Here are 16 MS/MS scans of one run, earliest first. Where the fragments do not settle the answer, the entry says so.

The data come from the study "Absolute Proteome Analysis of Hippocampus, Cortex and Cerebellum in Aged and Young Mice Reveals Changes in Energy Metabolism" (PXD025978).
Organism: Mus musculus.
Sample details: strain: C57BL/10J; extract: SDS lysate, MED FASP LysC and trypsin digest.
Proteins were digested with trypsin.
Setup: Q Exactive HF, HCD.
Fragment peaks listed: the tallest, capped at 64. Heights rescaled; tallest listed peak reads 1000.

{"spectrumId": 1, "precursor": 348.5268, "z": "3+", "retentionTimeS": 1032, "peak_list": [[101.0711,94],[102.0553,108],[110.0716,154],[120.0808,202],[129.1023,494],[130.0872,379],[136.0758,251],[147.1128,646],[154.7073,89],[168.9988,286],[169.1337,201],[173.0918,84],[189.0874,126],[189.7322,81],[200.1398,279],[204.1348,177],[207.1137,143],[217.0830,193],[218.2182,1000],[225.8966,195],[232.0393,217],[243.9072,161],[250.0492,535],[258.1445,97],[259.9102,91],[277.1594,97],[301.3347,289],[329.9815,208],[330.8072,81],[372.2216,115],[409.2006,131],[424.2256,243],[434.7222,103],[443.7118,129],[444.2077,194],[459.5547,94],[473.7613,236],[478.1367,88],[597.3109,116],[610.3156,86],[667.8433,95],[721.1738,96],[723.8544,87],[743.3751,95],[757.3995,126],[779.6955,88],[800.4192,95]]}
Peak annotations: none
Best match: unassigned

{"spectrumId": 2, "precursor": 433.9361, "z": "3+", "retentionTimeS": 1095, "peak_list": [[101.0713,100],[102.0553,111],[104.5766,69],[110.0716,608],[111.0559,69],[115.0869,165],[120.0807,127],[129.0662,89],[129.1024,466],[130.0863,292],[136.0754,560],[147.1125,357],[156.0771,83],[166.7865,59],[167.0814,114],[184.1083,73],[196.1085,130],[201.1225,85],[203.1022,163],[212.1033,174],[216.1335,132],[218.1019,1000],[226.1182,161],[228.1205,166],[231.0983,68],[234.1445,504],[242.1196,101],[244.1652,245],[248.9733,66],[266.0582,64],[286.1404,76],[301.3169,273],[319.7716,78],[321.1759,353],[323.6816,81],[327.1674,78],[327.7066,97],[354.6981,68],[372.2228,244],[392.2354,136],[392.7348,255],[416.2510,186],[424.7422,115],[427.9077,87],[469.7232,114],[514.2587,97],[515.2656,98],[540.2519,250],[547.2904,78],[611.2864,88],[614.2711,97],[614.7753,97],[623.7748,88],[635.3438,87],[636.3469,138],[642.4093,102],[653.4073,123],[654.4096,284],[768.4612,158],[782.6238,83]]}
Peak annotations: none
Best match: not identified

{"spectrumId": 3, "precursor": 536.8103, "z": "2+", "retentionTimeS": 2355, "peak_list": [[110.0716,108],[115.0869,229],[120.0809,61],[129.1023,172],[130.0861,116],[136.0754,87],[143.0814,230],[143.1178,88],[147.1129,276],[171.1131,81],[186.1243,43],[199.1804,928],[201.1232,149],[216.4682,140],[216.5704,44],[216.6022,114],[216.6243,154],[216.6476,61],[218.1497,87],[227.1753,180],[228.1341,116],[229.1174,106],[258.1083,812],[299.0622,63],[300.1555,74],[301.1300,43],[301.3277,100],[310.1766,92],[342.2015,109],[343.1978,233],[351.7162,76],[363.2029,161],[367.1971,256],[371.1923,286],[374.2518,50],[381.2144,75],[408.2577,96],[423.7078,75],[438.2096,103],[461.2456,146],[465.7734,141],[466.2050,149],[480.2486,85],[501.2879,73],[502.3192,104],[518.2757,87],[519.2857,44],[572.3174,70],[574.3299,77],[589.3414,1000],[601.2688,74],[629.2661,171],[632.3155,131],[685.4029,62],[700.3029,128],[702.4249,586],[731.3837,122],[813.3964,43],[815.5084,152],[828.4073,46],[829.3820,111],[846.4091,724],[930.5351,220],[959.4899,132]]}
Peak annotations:
- 120.0809: imm(F)
- 258.1083: b3
- 300.1555: int(GEL)
- 343.1978: a4
- 351.7162: y6++
- 371.1923: b4
- 408.2577: y7++
- 501.2879: y9++
- 572.3174: y5-NH3
- 589.3414: y5
- 685.4029: y6-NH3
- 702.4249: y6
- 815.5084: y7
Best match: AGELLFAVPR
ID confidence: 55%
Lower-ranked matches: something unlisted (confidence 45%)

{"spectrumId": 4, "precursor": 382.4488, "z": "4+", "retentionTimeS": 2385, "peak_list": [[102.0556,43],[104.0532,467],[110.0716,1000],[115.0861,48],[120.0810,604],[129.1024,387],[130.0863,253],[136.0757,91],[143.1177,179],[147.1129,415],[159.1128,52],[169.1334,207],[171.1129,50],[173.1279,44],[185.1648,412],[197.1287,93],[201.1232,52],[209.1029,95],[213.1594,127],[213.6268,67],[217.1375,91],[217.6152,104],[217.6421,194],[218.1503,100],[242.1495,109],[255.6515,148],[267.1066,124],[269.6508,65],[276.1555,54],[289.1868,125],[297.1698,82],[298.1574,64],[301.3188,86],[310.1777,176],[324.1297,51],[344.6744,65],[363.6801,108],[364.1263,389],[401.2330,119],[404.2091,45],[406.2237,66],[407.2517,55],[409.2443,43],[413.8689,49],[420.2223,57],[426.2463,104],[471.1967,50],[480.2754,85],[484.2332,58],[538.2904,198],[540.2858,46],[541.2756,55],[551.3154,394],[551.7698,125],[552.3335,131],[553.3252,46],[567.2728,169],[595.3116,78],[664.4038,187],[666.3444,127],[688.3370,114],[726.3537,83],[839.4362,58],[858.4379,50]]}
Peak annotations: none
Best match: not identified

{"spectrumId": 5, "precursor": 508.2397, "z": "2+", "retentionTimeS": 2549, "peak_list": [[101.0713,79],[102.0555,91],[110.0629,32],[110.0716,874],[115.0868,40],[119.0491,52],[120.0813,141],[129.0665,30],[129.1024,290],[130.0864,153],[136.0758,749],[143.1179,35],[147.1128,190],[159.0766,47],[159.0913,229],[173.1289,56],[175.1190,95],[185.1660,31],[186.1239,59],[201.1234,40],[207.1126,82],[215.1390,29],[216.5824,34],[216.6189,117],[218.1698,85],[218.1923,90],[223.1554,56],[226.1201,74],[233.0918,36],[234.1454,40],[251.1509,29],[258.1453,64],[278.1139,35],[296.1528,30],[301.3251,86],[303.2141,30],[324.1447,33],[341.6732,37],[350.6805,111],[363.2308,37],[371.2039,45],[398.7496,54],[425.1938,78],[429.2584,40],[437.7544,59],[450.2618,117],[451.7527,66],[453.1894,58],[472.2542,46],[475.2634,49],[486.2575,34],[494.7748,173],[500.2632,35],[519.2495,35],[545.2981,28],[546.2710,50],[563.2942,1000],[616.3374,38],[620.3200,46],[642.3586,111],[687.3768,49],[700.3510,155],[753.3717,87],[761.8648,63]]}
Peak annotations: none
Best match: no peptide assigned

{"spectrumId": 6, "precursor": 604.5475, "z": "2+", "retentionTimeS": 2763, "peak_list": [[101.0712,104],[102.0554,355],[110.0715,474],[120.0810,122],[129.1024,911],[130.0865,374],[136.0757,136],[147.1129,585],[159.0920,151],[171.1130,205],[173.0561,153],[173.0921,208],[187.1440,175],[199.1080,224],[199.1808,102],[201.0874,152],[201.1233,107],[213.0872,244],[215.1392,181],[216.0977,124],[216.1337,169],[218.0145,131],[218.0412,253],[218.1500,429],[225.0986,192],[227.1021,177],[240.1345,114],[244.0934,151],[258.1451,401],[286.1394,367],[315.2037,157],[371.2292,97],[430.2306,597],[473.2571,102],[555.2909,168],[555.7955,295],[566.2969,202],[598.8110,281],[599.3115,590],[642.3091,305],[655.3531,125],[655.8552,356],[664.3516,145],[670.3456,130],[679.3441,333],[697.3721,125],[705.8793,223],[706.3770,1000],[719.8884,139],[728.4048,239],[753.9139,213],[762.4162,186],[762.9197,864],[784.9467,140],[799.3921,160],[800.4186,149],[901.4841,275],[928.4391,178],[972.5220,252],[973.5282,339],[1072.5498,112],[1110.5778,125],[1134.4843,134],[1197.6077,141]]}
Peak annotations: none
Best match: no peptide assigned

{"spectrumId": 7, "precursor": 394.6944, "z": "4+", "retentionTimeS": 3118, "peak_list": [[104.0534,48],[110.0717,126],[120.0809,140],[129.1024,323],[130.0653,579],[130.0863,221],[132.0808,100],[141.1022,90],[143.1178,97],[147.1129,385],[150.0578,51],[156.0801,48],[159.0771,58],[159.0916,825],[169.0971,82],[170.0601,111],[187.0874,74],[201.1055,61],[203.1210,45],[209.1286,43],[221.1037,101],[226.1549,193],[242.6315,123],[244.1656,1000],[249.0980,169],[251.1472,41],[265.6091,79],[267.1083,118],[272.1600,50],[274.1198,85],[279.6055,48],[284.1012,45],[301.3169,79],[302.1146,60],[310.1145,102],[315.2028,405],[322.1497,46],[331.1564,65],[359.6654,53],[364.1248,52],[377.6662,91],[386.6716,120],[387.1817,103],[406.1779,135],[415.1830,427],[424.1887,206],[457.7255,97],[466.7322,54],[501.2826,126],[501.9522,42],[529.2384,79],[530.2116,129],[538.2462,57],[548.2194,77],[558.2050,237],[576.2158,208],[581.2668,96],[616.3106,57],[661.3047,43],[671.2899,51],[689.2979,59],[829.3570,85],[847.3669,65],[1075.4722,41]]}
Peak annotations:
- 120.0809: imm(F)
- 129.1024: y1-H2O
- 130.0863: y1-NH3
- 147.1129: y1
- 226.1549: y2-H2O
- 244.1656: y2
Best match: FEQQRERQDNPK isolated at M+1
ID confidence: 20%
Lower-ranked matches: KTYCFDAFPNIEK (confidence 10%); something unlisted (confidence 70%)
The fragments do not clearly separate these candidates.

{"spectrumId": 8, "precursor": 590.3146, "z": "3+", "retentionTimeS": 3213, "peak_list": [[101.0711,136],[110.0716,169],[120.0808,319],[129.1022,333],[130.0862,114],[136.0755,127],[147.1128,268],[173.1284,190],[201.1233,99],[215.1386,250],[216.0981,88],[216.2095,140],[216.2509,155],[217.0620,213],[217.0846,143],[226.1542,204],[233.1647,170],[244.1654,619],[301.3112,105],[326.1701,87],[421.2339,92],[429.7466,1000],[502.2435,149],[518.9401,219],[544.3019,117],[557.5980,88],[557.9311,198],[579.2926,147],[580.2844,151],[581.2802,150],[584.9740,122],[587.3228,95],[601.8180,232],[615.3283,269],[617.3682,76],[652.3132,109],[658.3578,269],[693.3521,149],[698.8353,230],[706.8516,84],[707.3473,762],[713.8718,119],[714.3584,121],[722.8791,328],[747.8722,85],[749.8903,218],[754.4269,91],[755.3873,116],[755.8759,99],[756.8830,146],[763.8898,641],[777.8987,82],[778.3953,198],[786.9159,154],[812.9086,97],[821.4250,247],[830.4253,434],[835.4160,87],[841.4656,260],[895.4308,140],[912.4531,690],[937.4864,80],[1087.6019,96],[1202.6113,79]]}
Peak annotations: none
Best match: unidentified

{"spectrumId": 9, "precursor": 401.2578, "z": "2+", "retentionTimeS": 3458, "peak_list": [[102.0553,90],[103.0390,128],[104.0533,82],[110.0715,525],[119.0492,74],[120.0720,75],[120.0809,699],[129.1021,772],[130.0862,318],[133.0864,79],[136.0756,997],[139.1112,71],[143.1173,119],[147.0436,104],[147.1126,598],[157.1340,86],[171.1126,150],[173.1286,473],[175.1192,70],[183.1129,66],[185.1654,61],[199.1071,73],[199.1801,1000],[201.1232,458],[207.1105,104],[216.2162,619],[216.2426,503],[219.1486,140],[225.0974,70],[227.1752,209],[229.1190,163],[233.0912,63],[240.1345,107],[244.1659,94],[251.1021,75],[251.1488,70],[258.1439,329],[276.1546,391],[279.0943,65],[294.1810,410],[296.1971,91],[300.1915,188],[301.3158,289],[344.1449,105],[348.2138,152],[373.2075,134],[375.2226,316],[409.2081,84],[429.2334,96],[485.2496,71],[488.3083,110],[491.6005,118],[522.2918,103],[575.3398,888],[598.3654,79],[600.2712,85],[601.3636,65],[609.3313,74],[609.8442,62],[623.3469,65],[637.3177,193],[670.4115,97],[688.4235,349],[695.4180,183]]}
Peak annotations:
- 102.0553: imm(E)
- 129.1021: y1-H2O
- 130.0862: y1-NH3
- 147.1126: y1
- 199.1801: a2
- 227.1752: b2
- 258.1439: y2-H2O
- 276.1546: y2
- 296.1971: b3-H2O
- 300.1915: int(SLV)
- 375.2226: y3
- 429.2334: int(SLVE)
- 488.3083: y4
- 575.3398: y5
- 670.4115: y6-H2O
- 688.4235: y6
Best match: LLSLVEK
ID confidence: 95%

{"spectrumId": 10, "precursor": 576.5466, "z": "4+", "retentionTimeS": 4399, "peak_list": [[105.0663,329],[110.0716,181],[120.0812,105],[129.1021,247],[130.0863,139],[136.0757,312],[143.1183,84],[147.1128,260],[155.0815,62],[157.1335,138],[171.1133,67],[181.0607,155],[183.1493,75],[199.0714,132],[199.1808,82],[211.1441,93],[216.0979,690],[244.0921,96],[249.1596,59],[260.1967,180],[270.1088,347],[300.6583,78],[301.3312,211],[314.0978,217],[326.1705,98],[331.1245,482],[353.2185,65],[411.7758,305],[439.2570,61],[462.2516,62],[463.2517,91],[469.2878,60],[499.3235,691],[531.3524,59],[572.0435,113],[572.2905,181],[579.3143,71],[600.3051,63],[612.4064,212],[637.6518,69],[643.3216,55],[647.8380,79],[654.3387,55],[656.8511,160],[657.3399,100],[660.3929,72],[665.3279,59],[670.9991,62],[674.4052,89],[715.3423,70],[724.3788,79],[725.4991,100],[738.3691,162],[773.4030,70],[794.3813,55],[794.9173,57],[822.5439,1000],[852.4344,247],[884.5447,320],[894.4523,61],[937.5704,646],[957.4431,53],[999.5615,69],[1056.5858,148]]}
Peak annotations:
- 110.0716: imm(H)
- 129.1021: y1-H2O
- 130.0863: y1-NH3
- 136.0757: imm(Y)
- 147.1128: y1
- 300.6583: y5++
- 463.2517: y4
- 572.0435: precursor-H2O++++
- 572.2905: precursor-NH3++++
- 600.3051: y5
- 643.3216: b16+++
- 647.8380: b11-H2O++
- 656.8511: b11++
- 715.3423: y6
- 738.3691: b12++
- 794.9173: b13++
- 852.4344: b14++
Best match: RLEEEADRVITYLDHSTQK
ID confidence: 90%
Likely interfering peptide: SQDPIIPALAK, 2+, precursor 576.83. Ions: b2 216.0979, b3 331.1245, y5 499.3235, y6 612.4064, y8 822.5439, y9 937.5704

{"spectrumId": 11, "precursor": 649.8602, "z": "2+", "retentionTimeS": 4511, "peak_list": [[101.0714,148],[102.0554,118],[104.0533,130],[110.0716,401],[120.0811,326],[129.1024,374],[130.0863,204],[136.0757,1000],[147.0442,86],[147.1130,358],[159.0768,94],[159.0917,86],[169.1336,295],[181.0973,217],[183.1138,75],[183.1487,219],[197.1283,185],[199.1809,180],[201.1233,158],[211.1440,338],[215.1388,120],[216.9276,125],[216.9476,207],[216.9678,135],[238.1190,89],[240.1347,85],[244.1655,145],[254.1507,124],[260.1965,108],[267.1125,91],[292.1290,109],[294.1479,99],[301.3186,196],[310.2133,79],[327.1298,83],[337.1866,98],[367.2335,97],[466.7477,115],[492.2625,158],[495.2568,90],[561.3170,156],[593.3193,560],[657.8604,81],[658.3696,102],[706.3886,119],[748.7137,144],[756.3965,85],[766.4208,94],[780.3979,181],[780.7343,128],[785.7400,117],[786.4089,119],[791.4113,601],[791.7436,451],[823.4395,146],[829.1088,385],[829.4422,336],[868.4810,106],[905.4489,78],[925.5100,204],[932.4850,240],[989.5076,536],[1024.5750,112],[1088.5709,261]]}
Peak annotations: none
Best match: none found

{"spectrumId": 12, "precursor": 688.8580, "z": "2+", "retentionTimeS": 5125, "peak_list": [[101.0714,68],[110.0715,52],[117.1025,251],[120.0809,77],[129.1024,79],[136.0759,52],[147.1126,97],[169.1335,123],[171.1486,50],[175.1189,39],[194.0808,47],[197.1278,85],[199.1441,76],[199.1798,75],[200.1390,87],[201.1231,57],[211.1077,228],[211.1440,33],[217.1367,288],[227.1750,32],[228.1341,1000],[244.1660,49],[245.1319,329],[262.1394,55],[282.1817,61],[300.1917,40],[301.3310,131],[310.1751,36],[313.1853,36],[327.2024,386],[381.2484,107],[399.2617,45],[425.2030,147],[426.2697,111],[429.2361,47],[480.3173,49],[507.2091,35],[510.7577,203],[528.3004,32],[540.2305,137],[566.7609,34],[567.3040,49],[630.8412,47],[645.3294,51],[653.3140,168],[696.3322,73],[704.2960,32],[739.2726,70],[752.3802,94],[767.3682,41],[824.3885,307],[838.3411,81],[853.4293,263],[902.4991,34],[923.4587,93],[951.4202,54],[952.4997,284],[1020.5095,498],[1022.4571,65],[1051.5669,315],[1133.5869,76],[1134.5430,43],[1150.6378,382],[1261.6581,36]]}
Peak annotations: none
Best match: unknown
A peptide near this m/z would explain some peaks: VQVVVTVLDYDK, 2+, precursor 689.39. Ions: y1 147.1126, b2 228.1341, y2 262.1394, b3 327.2024, y3 425.2030, b4 426.2697, y4 540.2305, y5 653.3140, y6 752.3802, y7 853.4293, y8 952.4997, y9 1051.5669, y10 1150.6378

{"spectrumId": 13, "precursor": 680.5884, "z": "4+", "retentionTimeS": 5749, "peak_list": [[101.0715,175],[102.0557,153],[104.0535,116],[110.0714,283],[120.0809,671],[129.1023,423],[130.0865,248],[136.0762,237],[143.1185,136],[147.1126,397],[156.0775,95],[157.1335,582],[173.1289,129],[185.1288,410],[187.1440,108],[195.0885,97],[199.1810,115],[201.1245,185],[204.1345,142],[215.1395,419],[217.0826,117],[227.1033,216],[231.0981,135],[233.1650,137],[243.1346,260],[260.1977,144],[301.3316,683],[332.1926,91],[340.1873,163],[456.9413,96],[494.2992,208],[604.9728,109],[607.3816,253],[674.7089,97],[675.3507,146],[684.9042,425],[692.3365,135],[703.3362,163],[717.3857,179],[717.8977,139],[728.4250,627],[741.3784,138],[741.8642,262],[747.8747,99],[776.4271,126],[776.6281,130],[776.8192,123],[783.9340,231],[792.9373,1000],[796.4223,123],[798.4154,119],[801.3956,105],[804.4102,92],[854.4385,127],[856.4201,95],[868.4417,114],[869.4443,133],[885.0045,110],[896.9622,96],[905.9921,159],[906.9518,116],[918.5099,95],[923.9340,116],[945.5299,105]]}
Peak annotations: none
Best match: none found

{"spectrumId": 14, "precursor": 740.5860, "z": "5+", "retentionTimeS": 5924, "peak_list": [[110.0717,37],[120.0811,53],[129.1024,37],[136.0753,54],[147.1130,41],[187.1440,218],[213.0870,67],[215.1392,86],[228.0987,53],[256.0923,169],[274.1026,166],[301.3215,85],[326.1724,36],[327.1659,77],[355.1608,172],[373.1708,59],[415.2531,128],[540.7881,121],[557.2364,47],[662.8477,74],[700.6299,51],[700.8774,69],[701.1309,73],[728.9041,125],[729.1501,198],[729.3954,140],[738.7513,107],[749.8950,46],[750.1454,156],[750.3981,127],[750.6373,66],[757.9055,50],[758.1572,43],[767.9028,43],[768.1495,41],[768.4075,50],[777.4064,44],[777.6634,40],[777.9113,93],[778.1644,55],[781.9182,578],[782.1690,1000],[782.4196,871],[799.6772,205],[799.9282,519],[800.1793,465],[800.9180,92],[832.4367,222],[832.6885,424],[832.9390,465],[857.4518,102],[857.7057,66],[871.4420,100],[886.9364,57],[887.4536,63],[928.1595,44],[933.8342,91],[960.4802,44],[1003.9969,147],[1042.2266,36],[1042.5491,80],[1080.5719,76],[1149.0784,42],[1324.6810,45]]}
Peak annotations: none
Best match: unidentified

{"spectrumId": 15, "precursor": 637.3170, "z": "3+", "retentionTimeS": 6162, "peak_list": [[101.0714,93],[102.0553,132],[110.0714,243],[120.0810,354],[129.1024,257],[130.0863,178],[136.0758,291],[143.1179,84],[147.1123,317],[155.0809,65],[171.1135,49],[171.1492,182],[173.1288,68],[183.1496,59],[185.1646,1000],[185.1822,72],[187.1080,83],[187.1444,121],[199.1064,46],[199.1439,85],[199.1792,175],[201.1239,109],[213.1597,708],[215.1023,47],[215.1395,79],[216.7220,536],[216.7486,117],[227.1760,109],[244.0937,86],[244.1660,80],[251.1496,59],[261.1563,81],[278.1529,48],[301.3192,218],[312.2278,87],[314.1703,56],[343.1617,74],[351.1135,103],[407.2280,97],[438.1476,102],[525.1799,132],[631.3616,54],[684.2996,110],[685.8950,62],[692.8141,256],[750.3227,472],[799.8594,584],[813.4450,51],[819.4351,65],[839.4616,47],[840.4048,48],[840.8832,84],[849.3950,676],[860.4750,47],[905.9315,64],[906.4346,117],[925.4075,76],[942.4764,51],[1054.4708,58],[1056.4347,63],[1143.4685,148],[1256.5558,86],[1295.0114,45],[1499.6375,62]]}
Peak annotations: none
Best match: no peptide assigned

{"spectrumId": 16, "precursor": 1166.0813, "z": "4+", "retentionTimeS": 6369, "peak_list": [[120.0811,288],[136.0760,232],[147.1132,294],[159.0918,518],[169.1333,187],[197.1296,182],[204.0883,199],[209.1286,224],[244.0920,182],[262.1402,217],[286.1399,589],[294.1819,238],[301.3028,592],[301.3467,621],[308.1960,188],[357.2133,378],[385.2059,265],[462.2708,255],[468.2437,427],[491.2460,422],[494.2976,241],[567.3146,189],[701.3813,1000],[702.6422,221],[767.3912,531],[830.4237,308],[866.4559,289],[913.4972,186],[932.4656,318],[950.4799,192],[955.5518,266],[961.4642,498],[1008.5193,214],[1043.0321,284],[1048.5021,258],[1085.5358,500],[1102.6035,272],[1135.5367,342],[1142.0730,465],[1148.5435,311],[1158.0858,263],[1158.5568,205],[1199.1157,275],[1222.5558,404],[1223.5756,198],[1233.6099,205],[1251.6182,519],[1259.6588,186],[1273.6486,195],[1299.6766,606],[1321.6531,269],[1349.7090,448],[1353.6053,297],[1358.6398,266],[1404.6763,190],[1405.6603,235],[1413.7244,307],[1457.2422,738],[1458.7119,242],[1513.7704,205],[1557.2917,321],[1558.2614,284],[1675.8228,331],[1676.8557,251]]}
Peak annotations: none
Best match: no peptide assigned